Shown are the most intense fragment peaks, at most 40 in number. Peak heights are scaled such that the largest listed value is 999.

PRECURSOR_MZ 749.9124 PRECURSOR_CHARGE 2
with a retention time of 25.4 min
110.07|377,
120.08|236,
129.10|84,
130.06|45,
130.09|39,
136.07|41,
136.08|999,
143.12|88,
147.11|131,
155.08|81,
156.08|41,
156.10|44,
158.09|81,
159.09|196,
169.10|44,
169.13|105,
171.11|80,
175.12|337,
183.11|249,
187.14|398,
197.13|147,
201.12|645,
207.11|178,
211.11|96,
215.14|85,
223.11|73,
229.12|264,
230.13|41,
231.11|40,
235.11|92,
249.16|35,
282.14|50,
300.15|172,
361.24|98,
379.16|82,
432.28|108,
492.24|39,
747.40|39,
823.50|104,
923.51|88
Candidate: EVAYLSYQLATIK - confident
PTMs: none
Intensity explained: 64%
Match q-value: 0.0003
Neutral mass: 1497.810 Da
Fragment assignments:
y(1)-H2O	129.10
y(1)-NH3	130.09
Imm-Y	136.08
internal-VA-CO	143.12
y(1)	147.11
internal-VA	171.11
internal-TI-CO	187.14
internal-TI-H2O	197.13
a(2)	201.12
internal-AY-CO	207.11
b(2)-H2O	211.11
internal-TI	215.14
b(2)	229.12
internal-AY	235.11
b(3)-H2O	282.14
b(3)	300.15
y(3)	361.24
internal-SYQ	379.16
y(4)	432.28
internal-LSYQ	492.24
y(8)	923.51

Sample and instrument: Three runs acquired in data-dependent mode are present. The peptides come from proteins digested with trypsin. Fragmentation: HCD.